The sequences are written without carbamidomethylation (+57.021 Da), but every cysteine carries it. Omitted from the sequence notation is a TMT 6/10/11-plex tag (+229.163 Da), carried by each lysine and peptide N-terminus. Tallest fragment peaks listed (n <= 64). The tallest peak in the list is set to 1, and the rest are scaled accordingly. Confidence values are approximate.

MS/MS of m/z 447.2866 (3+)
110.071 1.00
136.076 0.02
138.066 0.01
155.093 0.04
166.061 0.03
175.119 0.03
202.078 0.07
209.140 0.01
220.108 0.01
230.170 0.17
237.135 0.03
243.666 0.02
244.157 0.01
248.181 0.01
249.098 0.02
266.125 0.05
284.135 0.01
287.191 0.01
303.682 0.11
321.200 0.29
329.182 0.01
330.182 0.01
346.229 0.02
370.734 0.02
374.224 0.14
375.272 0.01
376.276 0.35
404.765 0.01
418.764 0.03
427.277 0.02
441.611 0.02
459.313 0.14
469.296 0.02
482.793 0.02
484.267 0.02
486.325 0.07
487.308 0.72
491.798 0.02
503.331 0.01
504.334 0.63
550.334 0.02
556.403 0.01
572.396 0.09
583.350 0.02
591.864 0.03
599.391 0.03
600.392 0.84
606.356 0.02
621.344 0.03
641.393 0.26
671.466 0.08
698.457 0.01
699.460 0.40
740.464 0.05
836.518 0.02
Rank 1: GSILVHQK (prob. 0.50); alternatively GSLLVHQK (prob. 0.50)
Peak annotations, taking the likeliest candidate:
| m/z | ion |
|---|---|
| 110.071 | Imm-H |
| 600.392 | b4 |
| 487.308 | b3 |
| 504.334 | y2 |
| 699.460 | b5 |
| 376.276 | y1 |
| 321.200 | y3^2 |
| 641.393 | y3 |
| 230.170 | intact tag |
| 374.224 | b2 |
| 459.313 | a3 |
| 572.396 | a4 |
| 671.466 | a5 |
| 486.325 | y2-H2O |
| 266.125 | internal-HQ |
| 740.464 | y4 |
| 237.135 | internal-VH |
| 418.764 | b6^2 |
| 427.277 | y5^2 |
| 346.229 | a2 |
| 370.734 | y4^2 |
| 482.793 | b7^2 |
| 441.611 | precursor-NH3^3 |
| 836.518 | b6 |
| 469.296 | b3-H2O |
| 287.191 | b1 |
| 209.140 | internal-VH-CO |
| 244.157 | y2-NH3^2 |

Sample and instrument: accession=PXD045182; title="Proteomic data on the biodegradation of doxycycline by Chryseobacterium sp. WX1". The sample is from Chryseobacterium sp. P567. Sample conditions: strain: WX1; material: cells; time: 24 h; medium: doxycycline degradation medium. Digested with trypsin. Fragmentation was carried out by HCD, with Orbitrap Exploris 480 as the instrument.